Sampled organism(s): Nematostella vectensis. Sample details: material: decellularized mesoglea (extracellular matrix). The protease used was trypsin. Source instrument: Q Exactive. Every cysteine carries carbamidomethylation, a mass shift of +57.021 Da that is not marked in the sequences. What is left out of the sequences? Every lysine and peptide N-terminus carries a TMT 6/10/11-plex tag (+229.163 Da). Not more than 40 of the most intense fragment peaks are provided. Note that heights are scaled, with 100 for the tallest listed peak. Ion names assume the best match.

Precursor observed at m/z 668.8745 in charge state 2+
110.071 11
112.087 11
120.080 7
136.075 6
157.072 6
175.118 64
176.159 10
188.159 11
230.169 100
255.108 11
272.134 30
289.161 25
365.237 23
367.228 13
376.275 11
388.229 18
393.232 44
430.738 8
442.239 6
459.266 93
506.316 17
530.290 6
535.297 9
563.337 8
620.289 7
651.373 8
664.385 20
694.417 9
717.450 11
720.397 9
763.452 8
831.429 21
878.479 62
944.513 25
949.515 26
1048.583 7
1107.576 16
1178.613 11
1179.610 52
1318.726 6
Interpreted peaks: 175.118 = y1 | 289.161 = y2 | 388.229 = y3 | 459.266 = y4 | 831.429 = y8 | 944.513 = y9 | 393.232 = b1 | 506.316 = b2 | 563.337 = b3 | 664.385 = b4 | 763.452 = b5 | 878.479 = b6 | 949.515 = b7 | 1048.583 = b8 | 272.134 = y2-17 | 442.239 = y4-17 | 365.237 = a1 | 112.087 = imm R-17 | 136.075 = imm Y | 230.169 = tag ion
Peptide call: YLGTVDAVNR
Confidence: 0.99
Close rivals: none close
Formula: C56[13C]4H98N15[15N]O18
Explained intensity: 73%
Cleavages seen: 9 of 9
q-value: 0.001
Organism: Nematostella vectensis
Peptide ends: one end was not made by the enzyme
Order not shown by the fragments: none